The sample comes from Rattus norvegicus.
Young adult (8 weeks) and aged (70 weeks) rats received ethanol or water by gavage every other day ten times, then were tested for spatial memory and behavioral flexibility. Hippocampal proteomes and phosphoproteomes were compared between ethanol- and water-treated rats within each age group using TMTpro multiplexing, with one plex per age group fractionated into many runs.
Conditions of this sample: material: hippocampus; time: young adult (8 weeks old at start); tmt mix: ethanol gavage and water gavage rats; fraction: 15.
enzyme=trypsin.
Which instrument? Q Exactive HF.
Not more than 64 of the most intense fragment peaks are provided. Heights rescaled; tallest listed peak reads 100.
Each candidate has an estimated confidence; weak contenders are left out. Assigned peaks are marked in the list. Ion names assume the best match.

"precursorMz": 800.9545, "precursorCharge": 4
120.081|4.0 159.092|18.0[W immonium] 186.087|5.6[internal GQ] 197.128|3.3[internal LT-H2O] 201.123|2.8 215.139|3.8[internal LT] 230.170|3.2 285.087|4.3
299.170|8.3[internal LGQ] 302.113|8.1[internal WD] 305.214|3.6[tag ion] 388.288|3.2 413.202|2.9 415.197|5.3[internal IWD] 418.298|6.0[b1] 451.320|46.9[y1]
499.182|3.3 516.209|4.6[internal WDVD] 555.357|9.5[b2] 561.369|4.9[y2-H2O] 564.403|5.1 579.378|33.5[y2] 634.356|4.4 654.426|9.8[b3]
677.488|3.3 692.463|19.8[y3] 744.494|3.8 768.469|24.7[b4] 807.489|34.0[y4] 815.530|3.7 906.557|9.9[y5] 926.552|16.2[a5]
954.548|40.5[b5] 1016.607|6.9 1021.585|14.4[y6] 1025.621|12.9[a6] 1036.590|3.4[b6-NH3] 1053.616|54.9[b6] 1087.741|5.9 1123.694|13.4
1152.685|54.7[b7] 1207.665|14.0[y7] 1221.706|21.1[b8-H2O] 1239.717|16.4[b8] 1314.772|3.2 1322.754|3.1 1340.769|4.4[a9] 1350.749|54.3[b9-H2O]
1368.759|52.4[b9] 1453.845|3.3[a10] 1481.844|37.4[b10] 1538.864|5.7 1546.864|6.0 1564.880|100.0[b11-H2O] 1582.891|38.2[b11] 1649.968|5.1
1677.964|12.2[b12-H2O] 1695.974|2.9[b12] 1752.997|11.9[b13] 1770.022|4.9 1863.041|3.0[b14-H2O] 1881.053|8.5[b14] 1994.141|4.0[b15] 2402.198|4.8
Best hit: [+304.2071]-LHVNWVVSELTLGQIWDVDLQK[+304.2071]
Confidence: secure
Could also be: n/a
Monoisotopic mass: 3199.7891 Da
Intensity explained: 89%
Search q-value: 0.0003
Order taken from the database: none